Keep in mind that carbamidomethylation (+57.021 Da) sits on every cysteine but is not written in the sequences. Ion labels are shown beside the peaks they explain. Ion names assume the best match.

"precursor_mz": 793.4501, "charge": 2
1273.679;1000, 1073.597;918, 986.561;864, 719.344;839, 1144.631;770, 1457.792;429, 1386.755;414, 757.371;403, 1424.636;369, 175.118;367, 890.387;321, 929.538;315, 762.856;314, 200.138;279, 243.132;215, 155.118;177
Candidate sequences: unknown
Measured neutral mass: 1584.886 Da

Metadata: The sample derives from Nitrospira marina Nb-295. Conditions of this sample: strain: Nb-295; material: cells. Digested with trypsin. Acquisition instrument: Q Exactive.